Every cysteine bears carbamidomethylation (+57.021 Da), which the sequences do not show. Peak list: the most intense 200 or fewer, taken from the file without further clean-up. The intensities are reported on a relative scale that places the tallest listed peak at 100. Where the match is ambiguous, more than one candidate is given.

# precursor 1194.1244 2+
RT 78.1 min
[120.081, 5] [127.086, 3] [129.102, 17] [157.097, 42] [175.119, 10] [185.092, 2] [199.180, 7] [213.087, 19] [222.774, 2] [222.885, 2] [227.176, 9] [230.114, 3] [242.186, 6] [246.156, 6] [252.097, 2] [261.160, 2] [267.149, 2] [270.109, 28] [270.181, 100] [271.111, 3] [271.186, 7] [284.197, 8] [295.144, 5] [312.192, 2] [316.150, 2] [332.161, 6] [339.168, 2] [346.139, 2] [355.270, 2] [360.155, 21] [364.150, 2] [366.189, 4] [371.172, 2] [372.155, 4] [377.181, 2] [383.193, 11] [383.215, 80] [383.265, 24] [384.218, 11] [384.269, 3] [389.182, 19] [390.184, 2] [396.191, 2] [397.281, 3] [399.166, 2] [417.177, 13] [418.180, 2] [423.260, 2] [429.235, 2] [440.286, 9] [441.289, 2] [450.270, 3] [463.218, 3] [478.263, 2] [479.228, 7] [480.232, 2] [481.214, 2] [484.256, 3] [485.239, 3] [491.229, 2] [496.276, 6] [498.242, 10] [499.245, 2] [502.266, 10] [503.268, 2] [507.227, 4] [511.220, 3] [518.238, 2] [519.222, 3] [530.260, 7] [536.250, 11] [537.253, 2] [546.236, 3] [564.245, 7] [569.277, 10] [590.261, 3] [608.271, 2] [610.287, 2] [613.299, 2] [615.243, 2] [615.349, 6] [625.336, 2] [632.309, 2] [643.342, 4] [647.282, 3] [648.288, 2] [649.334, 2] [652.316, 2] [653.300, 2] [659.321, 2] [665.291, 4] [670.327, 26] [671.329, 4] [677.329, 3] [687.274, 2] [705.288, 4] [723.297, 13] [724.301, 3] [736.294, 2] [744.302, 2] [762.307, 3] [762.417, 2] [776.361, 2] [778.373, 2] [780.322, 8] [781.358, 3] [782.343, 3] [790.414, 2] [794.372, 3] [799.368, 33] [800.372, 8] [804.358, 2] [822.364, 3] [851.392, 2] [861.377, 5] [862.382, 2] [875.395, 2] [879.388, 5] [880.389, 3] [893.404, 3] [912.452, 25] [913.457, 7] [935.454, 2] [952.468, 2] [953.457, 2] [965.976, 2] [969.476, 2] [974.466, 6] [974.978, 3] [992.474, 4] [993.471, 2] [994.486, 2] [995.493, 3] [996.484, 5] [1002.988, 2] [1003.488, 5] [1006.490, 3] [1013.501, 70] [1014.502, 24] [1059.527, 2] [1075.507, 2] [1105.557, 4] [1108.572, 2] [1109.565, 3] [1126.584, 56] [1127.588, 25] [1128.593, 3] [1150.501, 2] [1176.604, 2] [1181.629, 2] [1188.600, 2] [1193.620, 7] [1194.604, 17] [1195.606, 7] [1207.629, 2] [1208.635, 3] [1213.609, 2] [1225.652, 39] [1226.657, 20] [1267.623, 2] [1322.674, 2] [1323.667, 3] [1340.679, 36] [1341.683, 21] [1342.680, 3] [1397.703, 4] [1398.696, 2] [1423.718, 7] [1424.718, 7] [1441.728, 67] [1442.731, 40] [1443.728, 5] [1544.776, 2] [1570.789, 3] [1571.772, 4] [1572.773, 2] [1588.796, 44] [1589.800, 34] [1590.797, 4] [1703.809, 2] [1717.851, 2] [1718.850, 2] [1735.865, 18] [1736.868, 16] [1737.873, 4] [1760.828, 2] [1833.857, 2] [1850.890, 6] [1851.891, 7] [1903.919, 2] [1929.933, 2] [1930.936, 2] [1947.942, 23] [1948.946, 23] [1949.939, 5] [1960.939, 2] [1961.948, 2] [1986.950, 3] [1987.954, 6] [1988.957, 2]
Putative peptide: [Carbamyl]-LLLGPDFFTDVITIETADHAR (secure)
Elemental formula: C108H167N27O34 | Calculated mass: 2386.2169 Da | Cleavages seen: 20 of 20 | Neutral mass: 2386.234 Da
Marked peaks:
ion	m/z
y1	175.119
y2	246.156
y3	383.215
y4	498.242
y5	569.277
y6	670.327
y7	799.368
y8	912.452
y9	1013.501
y10	1126.584
y11	1225.652
y12	1340.679
y13	1441.728
y14	1588.796
y15	1735.865
y16	1850.890
y17	1947.942
y17++	974.466
y18++	1002.988
y19++	1059.527
b1	157.097
b2	270.181
b3	383.265
b4	440.286
y3-NH3	366.189
y4-H2O	480.232
y4-NH3	481.214
y6-H2O	652.316
y6-NH3	653.300
y7-H2O	781.358
y7-NH3	782.343
y9-H2O	995.493
y10-H2O	1108.572
y10-NH3	1109.565
y11-NH3	1208.635
y12-H2O	1322.674
y13-H2O	1423.718
y14-H2O	1570.789
y14-NH3	1571.772
y15-H2O	1717.851
y15-NH3	1718.850
y16-NH3	1833.857
y17-H2O	1929.933
y18-H2O	1986.950
y18-NH3	1987.954
a1	129.102
a2	242.186
a3	355.270
internal PD-CO	185.092
internal LL-CO	199.180
internal PD	213.087
internal LL	227.176
internal FF-CO	267.149
internal GPD	270.109
internal LLG	284.197
internal FF	295.144
internal TDV	316.150
internal FTD-H2O	346.139
internal PDF	360.155
internal FTD	364.150
internal LGPD	383.193
internal FFT	396.191
internal GPDF	417.177
internal TDVI	429.235
internal FTDV	463.218
internal PDFF	507.227
internal DFFT	511.220
internal PDFFT	608.271
internal PDFFTD	723.297
immonium F	120.081
internal GPD 13C	271.111
b2 13C	271.186
y3 13C	384.218
b3 13C	384.269
internal GPDF 13C	418.180
b4 13C	441.289
y4 13C	499.245
y6 13C	671.329
internal PDFFTD 13C	724.301
y7 13C	800.372
y8 13C	913.457
y9 13C	1014.502
y10 13C	1127.588
y10 13C2	1128.593
y11 13C	1226.657
y12 13C	1341.683
y12 13C2	1342.680
y13-H2O 13C	1424.718
y13 13C	1442.731
y13 13C2	1443.728
y14-NH3 13C	1572.773
y14 13C	1589.800
y14 13C2	1590.797
y15 13C	1736.868
y15 13C2	1737.873
y16 13C	1851.891
y17-H2O 13C	1930.936
y17 13C	1948.946
y17 13C2	1949.939
y18-NH3 13C	1988.957

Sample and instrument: Sample species: Homo sapiens. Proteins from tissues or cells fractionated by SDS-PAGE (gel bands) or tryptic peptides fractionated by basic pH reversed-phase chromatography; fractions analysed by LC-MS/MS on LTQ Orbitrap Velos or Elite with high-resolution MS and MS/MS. MS2 fragmentation method: HCD.